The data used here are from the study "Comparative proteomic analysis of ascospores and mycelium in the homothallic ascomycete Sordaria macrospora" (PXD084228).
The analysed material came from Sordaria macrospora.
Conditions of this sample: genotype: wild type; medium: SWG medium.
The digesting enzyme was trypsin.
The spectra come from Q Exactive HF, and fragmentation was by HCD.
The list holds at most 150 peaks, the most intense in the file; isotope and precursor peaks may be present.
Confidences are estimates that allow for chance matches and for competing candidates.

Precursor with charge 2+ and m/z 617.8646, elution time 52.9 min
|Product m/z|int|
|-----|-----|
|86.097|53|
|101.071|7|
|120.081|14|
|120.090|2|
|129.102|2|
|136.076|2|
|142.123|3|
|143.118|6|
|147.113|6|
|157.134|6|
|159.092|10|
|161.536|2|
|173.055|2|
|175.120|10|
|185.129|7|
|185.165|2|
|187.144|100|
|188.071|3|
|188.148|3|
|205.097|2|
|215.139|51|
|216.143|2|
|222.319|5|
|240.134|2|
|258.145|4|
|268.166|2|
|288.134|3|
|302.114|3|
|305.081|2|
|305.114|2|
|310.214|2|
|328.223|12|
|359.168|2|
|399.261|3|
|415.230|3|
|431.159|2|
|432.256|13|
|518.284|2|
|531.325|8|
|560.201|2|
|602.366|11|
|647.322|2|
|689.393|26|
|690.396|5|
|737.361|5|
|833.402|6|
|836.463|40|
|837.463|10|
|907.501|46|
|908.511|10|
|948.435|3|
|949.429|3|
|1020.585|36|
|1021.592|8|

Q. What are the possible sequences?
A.
1) TIIAFSAVGSLR (confident)

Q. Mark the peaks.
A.
Imm-L/I 86.097
Imm-F 120.081
internal-IA-CO 157.134
y1 175.120
internal-IA 185.129
a2 187.144
a2 M+1 188.148
b2 215.139
b2 M+1 216.143
internal-SAV-H2O 240.134
internal-SAV 258.145
b3-H2O 310.214
b3 328.223
b4 399.261
y4-NH3 415.230
y4 432.256
y5 531.325
y6 602.366
y7 689.393
y7 M+1 690.396
y8 836.463
y8 M+1 837.463
y9 907.501
y9 M+1 908.511
y10 1020.585
y10 M+1 1021.592

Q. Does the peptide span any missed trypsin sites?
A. None were missed.

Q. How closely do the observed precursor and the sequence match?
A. Theoretical m/z 617.8613; mass error +5.3 ppm.